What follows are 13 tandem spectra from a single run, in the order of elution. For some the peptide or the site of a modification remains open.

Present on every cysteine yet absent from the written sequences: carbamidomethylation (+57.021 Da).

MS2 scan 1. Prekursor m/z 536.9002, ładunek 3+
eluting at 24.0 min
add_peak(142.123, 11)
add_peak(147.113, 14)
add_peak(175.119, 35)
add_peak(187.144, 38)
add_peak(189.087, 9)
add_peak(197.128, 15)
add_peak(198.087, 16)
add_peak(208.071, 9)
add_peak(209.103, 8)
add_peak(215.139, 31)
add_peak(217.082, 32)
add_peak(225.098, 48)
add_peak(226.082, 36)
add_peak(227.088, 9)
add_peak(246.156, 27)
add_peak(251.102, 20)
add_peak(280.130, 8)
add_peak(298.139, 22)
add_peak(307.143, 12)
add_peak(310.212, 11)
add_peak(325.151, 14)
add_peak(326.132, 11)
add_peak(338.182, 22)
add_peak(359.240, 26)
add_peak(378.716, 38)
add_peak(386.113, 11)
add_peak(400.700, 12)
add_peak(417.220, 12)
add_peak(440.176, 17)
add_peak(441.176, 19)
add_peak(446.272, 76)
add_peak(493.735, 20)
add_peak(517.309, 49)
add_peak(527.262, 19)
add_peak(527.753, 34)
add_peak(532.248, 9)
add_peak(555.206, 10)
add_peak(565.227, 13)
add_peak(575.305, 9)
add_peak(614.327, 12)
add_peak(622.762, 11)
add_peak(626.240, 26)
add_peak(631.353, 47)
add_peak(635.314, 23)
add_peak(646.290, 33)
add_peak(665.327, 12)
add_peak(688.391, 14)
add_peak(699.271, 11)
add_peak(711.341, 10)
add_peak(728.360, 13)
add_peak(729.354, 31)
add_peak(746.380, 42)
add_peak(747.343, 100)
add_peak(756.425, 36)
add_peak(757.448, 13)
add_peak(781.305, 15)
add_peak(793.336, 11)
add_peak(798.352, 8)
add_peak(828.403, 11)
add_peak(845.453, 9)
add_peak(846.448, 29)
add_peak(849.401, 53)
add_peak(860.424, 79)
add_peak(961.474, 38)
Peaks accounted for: y1 147.11 | y2 307.14 | y4 565.23 | y6 781.31 | b6 665.33
Best hit: IIHEDGYSEEECK
How sure: 0.90
Chemical formula: C67H101N17O27S; Cleavages seen: 5 of 12; Taxon: Bos taurus

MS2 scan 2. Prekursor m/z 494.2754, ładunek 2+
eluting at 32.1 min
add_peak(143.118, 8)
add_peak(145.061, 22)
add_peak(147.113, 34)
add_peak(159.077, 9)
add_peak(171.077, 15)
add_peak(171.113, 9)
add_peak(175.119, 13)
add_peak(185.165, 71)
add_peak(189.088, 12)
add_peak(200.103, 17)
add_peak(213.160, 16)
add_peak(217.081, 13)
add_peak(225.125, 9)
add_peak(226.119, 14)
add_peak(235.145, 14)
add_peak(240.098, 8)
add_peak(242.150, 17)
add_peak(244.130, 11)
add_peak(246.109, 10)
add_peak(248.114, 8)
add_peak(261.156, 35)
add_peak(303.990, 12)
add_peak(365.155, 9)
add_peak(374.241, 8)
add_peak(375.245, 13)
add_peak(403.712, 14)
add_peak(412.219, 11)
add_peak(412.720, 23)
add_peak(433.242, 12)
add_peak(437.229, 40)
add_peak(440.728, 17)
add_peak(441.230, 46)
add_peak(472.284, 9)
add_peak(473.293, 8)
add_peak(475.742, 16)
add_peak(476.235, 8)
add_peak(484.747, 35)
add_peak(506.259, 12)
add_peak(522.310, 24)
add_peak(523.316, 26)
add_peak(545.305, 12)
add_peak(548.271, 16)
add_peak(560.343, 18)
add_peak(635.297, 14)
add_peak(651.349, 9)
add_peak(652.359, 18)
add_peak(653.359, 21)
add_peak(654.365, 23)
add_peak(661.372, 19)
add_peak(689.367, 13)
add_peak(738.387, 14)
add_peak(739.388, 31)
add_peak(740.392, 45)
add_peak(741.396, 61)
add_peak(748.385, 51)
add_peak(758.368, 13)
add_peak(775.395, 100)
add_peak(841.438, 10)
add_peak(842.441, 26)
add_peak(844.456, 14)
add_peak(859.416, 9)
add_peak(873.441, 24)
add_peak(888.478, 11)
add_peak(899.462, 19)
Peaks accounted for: y1 147.11 | y4 433.24 | y5 548.27 | y7 775.40 | y8 888.48 | b2 213.16 | b7 740.39 | b8 841.44 | y7-NH3 758.37 | a2 185.17
Best hit: VINLDQGTK
How sure: 0.99
Chemical formula: C42H74N12O15; Cleavages seen: 6 of 8; Taxon: Bos taurus

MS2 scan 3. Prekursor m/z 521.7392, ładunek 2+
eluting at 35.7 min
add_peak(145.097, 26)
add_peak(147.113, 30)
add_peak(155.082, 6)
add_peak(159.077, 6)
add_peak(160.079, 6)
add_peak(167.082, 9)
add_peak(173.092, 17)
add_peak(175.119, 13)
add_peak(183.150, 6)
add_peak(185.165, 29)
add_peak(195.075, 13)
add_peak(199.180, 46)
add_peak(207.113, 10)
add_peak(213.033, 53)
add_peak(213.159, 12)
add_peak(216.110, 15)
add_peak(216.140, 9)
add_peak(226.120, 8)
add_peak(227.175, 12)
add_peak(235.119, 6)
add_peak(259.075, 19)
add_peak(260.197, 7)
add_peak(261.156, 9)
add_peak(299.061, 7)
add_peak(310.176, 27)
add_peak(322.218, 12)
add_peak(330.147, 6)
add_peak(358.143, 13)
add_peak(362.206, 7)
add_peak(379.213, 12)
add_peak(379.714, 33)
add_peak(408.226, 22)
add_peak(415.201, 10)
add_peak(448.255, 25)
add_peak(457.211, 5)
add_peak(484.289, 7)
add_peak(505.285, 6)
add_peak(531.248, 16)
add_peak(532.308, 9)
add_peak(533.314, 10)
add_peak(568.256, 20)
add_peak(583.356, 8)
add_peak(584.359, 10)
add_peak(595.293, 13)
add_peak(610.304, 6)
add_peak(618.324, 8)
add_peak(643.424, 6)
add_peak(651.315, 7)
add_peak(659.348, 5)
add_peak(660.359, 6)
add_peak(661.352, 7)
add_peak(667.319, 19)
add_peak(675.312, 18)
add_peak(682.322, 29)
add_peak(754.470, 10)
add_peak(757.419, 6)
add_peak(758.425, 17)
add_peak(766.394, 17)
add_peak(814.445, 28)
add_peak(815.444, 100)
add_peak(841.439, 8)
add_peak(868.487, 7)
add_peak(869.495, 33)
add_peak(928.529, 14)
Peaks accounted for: y1 147.11 | y2 261.16 | y3 408.23 | y4 568.26 | y5 667.32 | y6 766.39 | y7++ 457.21 | b2-H2O 259.08 | b3-H2O 358.14
Best hit: EM[+15.9949]VVCFNK
How sure: 0.99
Chemical formula: C44H71N11O14S2; Cleavages seen: 7 of 7; Taxon: Bos taurus

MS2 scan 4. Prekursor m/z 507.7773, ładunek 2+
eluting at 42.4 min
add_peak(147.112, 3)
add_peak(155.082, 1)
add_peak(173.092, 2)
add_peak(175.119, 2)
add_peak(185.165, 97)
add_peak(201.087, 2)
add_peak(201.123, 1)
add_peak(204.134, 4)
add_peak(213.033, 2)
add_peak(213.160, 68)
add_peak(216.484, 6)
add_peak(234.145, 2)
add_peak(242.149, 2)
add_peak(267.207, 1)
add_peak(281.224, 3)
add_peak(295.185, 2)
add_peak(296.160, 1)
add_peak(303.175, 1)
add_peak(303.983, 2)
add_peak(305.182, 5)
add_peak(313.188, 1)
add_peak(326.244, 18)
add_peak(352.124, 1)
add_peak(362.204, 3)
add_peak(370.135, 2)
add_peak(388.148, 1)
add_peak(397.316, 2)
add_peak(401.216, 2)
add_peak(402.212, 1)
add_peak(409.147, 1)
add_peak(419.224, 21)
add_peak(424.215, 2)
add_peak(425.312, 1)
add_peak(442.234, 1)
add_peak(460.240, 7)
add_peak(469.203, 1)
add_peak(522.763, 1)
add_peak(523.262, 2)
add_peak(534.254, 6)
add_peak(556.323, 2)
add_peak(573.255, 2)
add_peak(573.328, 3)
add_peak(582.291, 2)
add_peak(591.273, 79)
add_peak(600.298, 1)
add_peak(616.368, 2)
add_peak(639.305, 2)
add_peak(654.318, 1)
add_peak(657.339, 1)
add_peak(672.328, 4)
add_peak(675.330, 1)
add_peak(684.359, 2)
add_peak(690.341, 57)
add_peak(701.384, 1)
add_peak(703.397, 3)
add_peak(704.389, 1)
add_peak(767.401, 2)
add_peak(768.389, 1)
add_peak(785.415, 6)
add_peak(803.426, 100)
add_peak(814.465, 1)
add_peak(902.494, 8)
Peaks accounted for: y1 147.11 | y2 234.15 | y4 460.24 | y5 573.33 | y6 701.38 | y7 814.47 | b2 201.09 | b4 442.23 | y6-NH3 684.36 | b3-H2O 296.16 | b4-H2O 424.22 | a2 173.09
Best hit: EALQLPESK
How sure: 0.90
Chemical formula: C44H75N11O16; Cleavages seen: 6 of 8; Taxon: Bos taurus

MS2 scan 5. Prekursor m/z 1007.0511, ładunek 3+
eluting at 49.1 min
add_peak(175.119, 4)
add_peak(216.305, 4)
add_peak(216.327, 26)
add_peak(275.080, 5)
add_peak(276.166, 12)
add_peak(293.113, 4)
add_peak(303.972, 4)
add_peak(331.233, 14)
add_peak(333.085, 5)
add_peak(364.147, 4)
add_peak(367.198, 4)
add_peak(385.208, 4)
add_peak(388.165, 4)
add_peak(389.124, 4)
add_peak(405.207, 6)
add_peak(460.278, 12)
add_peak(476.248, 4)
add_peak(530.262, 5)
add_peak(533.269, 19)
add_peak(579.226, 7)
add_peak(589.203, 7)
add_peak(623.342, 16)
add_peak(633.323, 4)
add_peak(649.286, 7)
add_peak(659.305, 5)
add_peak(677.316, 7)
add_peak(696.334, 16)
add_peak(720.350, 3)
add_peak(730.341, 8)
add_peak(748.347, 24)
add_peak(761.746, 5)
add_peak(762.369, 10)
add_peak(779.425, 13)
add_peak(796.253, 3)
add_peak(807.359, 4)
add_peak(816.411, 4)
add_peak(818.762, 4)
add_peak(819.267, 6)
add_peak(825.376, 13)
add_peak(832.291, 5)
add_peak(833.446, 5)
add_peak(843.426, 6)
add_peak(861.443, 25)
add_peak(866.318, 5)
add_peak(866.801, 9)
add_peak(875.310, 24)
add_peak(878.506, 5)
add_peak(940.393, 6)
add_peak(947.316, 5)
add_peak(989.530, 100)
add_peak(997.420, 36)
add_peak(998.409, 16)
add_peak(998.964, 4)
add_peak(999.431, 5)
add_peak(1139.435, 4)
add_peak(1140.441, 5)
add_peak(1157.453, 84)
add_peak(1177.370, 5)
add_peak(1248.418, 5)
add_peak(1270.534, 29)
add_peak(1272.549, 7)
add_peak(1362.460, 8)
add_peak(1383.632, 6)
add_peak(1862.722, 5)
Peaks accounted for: y1 175.12 | y2 276.17 | y3 405.21 | y4 476.25 | y5 533.27 | y6 696.33 | y7 825.38 | y8 940.39 | y9 997.42 | y10 1157.45 | y10++ 579.23 | y11 1270.53 | y12 1383.63 | b5 589.20 | b8 832.29 | b9 947.32 | b11 1177.37 | b12 1248.42 | b13 1362.46 | b14++ 761.75 | b15++ 818.76 | b16++ 875.31 | b17 1862.72 | y7-H2O 807.36 | y10-H2O 1139.44 | y10-NH3 1140.44 | b16-H2O++ 866.32 | b16-NH3++ 866.80 | internal NC 275.08 | internal EY 293.11 | internal CGD 333.09 | internal CNL 388.17 | internal NCN 389.12 | b15++ M+1 819.27
Best hit: DKDDDGGEDDDANCNLICGDEYGAETR
How sure: 0.99
Chemical formula: C116H175N35O56S2; Cleavages seen: 19 of 26; Taxon: Bos taurus

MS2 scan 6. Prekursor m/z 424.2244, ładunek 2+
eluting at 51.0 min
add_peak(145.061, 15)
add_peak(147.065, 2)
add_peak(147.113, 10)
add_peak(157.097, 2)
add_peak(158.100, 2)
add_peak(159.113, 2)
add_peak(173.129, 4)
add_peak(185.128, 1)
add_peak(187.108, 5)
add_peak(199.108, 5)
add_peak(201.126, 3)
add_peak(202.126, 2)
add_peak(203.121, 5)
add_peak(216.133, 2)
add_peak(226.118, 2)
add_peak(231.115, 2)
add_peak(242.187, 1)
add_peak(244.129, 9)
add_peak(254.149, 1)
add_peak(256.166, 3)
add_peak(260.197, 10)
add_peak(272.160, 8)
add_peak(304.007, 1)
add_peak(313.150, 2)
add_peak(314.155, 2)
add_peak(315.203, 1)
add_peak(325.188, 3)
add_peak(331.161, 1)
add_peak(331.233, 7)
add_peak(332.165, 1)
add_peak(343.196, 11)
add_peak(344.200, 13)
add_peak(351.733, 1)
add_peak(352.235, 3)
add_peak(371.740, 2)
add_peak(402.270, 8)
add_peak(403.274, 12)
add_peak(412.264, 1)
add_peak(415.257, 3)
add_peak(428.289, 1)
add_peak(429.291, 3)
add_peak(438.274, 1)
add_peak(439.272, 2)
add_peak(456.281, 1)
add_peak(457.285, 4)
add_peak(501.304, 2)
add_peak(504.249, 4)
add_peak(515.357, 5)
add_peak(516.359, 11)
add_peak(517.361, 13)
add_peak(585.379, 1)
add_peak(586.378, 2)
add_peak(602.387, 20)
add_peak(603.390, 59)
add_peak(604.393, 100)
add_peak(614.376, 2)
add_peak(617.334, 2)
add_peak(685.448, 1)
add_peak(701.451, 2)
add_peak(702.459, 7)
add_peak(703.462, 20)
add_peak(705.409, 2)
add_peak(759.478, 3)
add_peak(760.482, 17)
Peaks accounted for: y1 147.11 | y4 504.25 | y5 617.33 | b2 231.12 | b3 344.20 | a2 203.12
Best hit: MVLPMEK
How sure: 0.90
Chemical formula: C37H66N8O10S2; Cleavages seen: 3 of 6; Taxon: Bos taurus
Further peaks fit a co-eluting peptide: SGVSLAALK, 2+, precursor 423.26. Ions: b2 145.06 | b3 244.13 | y2 260.20 | b4 331.16 | y3 331.23 | y4 402.27 | y5 515.36 | y6 602.39 | y7 701.45

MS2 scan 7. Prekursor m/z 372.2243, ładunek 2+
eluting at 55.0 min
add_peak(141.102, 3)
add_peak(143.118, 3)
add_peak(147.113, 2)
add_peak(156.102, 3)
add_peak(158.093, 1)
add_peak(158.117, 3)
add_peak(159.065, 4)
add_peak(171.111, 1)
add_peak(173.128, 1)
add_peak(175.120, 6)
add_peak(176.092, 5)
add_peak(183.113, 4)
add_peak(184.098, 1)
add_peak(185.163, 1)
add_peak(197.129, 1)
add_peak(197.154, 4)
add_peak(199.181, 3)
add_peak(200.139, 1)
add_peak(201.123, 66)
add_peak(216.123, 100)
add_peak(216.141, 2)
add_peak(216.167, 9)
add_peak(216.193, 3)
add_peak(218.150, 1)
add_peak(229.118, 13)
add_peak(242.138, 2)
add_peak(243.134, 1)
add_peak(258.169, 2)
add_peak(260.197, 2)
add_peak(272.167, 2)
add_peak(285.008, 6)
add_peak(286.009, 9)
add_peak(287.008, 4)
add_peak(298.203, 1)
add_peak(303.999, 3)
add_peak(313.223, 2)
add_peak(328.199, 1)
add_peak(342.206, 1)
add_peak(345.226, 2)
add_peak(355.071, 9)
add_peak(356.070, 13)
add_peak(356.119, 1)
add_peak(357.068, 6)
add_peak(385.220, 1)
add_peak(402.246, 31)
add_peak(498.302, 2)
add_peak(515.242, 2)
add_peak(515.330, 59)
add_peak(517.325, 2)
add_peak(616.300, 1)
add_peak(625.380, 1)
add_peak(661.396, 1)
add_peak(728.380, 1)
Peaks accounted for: y1 175.12 | y3 345.23 | y4 402.25 | y5 515.33 | y5++ 258.17 | b2 229.12 | b3 342.21 | y1-NH3 158.09 | y3-NH3 328.20 | y4-NH3 385.22 | y5-NH3 498.30 | a2 201.12 | internal IG-CO 143.12 | internal IG 171.11
Best hit: DIIGGIR
How sure: 0.40
Close rivals: DILGGIR (0.40)

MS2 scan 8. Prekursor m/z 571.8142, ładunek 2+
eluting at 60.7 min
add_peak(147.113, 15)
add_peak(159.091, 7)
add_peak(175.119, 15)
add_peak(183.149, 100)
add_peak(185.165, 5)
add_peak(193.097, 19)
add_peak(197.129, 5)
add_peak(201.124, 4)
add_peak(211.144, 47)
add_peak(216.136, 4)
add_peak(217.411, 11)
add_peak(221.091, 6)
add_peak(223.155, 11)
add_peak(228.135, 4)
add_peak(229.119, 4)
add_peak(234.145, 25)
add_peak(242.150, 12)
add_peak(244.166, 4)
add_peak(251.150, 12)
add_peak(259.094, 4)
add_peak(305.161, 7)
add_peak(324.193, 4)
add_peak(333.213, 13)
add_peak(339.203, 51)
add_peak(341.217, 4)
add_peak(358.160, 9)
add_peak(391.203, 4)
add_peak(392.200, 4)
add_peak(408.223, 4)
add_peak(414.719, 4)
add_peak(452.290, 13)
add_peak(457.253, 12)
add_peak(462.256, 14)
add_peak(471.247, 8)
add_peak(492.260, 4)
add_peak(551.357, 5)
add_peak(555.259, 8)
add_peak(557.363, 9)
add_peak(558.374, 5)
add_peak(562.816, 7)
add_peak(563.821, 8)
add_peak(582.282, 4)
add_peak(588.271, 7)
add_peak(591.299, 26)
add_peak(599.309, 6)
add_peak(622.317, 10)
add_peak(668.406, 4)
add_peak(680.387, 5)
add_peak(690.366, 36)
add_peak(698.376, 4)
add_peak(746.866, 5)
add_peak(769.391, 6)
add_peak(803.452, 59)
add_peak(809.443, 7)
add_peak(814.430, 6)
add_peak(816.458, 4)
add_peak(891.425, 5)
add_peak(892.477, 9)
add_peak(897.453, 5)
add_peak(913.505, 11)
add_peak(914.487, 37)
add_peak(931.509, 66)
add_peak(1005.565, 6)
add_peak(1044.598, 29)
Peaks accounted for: y1 147.11 | y7 892.48 | y8 1005.57 | b2 251.15 | b5 622.32 | b6 769.39 | b7 897.45 | a2 223.16 | precursor-H2O++ 562.82
Best hit: HLEELFQVK
How sure: 0.90
Chemical formula: C53H83N13O15; Cleavages seen: 6 of 8; Taxon: Bos taurus

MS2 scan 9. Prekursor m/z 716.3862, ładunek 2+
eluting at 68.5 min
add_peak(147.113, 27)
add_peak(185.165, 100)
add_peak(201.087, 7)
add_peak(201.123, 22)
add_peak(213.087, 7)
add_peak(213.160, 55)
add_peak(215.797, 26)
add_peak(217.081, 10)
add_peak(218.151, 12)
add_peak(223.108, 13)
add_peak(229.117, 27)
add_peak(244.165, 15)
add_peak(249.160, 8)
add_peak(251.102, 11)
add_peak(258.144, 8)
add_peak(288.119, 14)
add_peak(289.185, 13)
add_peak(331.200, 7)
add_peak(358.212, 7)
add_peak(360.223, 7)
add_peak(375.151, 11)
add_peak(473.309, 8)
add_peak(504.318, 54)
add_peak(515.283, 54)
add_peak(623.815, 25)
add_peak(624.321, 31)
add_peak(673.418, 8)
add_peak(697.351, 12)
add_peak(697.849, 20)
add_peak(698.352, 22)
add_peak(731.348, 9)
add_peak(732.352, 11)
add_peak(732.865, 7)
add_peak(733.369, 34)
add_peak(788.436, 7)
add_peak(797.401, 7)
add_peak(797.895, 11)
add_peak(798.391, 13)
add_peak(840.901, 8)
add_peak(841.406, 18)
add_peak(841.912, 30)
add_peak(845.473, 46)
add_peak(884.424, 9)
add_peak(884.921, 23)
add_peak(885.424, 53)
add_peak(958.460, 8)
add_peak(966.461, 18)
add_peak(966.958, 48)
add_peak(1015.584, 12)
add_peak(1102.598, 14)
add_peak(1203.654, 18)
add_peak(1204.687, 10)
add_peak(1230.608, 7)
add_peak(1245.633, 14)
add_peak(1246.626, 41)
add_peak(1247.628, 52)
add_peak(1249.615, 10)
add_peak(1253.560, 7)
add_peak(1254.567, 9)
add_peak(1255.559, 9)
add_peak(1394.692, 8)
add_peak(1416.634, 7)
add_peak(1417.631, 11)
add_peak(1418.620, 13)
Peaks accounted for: y1 147.11 | y3 360.22 | y4 473.31 | y6 673.42 | y7 788.44 | y8 845.47 | y10 1015.58 | y11 1102.60 | y12 1203.65 | b2 229.12 | a2 201.12
Best hit: VETSGIGDSILNVK
How sure: 0.99
Chemical formula: C61H106N16O23; Cleavages seen: 9 of 13; Taxon: Bos taurus

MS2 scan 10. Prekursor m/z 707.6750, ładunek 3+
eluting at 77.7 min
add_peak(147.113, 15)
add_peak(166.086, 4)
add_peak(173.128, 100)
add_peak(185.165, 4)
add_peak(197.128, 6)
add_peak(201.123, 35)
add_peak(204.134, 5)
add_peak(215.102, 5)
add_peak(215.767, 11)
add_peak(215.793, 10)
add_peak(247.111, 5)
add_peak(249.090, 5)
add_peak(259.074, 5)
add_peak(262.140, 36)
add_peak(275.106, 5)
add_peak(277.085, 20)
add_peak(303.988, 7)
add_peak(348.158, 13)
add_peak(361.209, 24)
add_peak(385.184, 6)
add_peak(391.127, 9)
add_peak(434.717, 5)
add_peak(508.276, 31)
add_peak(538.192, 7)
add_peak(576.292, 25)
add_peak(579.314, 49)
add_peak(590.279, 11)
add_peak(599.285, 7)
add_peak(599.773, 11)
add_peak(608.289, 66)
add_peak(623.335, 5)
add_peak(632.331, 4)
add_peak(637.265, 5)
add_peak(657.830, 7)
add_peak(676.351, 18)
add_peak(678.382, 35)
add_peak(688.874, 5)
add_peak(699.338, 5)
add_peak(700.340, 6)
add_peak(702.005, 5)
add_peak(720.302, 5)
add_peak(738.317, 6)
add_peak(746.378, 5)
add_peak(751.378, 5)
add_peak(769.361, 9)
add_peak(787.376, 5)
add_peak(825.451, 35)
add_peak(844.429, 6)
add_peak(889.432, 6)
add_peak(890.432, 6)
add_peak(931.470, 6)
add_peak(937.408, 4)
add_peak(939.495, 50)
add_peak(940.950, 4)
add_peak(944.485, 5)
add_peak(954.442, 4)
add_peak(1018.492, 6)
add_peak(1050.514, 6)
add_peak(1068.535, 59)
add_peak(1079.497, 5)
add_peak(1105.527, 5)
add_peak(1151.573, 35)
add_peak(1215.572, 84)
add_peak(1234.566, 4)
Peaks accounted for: y1 147.11 | y2 204.13 | y8 844.43 | y9 931.47 | y10 1018.49 | y11 1105.53 | y12 1234.57 | b7 700.34 | b8 787.38 | b8-H2O 769.36 | b8-H2O++ 385.18 | b9-H2O++ 434.72
Best hit: HTFSGVASVESSSGEAFHVGK at M+1
How sure: 0.90
Chemical formula: C92H138N26O32; Cleavages seen: 9 of 20
Further peaks fit a co-eluting peptide: TVM[+15.9949]ENFVAFVDK, 2+, precursor 708.35. Ions: b2 201.12 | y2 262.14 | b3 348.16 | y3 361.21 | y4 508.28 | y5 579.31 | y6 678.38 | b6 738.32 | y7 825.45 | y8 939.50 | y9 1068.54 | y10 1215.57

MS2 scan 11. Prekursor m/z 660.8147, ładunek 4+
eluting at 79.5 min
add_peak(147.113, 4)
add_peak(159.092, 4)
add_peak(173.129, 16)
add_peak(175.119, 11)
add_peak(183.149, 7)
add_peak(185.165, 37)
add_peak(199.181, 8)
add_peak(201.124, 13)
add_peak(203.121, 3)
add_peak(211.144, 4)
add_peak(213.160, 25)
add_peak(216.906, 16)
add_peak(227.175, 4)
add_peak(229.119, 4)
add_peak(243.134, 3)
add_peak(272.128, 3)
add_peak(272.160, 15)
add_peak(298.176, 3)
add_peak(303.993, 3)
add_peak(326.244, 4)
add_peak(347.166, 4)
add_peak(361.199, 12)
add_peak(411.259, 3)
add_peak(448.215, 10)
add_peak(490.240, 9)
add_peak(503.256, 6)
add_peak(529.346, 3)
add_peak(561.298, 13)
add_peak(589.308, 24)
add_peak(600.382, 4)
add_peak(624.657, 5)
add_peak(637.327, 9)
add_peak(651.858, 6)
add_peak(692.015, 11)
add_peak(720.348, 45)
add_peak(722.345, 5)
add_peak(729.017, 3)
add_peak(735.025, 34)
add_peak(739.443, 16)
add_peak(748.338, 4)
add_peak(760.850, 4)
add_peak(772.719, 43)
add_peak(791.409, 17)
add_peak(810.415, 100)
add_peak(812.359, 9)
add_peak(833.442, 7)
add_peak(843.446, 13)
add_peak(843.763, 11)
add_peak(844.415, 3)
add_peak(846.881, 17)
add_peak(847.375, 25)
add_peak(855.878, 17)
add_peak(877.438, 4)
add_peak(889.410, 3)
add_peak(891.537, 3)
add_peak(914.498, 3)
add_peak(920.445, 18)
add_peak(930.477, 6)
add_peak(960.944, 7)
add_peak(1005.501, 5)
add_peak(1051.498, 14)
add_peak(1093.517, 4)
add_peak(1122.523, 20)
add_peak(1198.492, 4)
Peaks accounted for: y1 175.12 | y2 361.20 | y3 490.24 | y4 589.31 | y5 720.35 | y6 833.44 | y7 930.48 | b3 272.13 | b10 1198.49 | b13++ 748.34 | b14++ 812.36 | b15++ 855.88 | b17++ 960.94 | b15-H2O++ 846.88 | b15-NH3++ 847.38 | internal PSL 298.18 | immonium W 159.09
Best hit: GDVYTCHVEHPSLQSPIMVEWR
How sure: 0.99
Chemical formula: C116H174N32O35S2; Cleavages seen: 11 of 21; Taxon: Bos taurus

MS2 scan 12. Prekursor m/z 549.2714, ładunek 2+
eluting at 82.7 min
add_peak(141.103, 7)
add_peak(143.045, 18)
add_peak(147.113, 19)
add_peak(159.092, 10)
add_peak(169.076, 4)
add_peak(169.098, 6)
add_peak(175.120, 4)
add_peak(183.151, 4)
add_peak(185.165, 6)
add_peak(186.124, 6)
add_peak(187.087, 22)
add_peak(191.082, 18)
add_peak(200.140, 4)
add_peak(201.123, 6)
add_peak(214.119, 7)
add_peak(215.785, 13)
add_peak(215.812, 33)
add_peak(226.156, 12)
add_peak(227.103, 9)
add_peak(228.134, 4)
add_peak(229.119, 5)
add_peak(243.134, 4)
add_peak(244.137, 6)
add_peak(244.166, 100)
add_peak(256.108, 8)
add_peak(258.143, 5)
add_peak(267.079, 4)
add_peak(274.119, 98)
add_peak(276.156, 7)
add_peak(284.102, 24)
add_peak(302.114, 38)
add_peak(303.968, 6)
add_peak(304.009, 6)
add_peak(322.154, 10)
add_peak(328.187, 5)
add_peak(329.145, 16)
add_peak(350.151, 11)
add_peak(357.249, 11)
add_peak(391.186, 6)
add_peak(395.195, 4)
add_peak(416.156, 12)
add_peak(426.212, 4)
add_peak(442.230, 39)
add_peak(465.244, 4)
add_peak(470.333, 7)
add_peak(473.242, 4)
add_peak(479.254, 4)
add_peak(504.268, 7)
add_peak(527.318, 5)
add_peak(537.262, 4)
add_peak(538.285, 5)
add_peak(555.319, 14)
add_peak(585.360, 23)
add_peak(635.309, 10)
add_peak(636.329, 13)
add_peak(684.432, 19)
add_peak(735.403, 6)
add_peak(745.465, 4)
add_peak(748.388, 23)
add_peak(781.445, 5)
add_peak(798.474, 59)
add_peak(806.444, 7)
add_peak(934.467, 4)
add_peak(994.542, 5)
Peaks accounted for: y1 147.11 | y2 276.16 | y3 391.19 | y4 504.27 | y5 635.31 | y6 748.39 | y7 934.47 | b2 350.15 | y2-H2O 258.14 | a2 322.15 | immonium W 159.09
Best hit: YWLMLDEK
How sure: 0.90
Chemical formula: C52H76N10O14S; Cleavages seen: 7 of 7; Taxon: Bos taurus

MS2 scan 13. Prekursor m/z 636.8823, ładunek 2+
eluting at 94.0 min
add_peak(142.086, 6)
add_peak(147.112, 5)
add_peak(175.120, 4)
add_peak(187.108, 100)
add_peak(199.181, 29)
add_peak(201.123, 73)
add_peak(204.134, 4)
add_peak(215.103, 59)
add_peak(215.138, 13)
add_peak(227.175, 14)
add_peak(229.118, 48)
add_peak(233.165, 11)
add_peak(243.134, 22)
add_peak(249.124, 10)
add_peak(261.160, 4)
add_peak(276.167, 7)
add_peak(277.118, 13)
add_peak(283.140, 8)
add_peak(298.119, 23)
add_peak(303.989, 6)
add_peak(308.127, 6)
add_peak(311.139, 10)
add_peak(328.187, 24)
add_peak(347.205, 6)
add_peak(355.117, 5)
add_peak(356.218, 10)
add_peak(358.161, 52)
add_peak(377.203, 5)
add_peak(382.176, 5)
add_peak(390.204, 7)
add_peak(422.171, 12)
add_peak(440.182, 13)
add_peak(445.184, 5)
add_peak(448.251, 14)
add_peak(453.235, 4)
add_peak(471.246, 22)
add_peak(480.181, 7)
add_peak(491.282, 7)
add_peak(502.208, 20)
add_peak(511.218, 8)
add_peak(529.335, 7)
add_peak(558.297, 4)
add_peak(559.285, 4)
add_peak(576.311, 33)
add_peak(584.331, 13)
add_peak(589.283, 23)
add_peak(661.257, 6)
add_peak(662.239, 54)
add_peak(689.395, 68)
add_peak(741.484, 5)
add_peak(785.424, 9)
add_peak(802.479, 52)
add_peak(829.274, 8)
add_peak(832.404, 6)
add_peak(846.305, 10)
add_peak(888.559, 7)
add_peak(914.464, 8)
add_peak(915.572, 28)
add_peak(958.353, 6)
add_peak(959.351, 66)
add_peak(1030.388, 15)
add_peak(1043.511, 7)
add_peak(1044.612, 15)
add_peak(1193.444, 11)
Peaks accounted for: y1 147.11 | y5 529.34 | y7 741.48 | y8 888.56
Best hit: EAALFIVPSVVK
How sure: 0.70
Further peaks fit a co-eluting peptide: DLELLIQTATR, 2+, precursor 636.86. Ions: y1 175.12 | b2 229.12 | y2 276.17 | y3 347.21 | b3 358.16 | y4 448.25 | b4 471.25 | y5 576.31 | b5 584.33 | y6 689.40 | y7 802.48 | y9 1044.61

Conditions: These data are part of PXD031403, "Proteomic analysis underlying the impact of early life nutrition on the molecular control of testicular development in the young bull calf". Species sampled: Bos taurus. Holstein bull calves were fed a high or moderate plane of nutrition for the first 12 weeks of life. Testes parenchyma proteomes were compared to see how early life nutrition affects testicular development. The sample: material: testes parenchyma. Peptides were generated by digestion with trypsin. Precursors were fragmented using HCD; instrument: Q Exactive.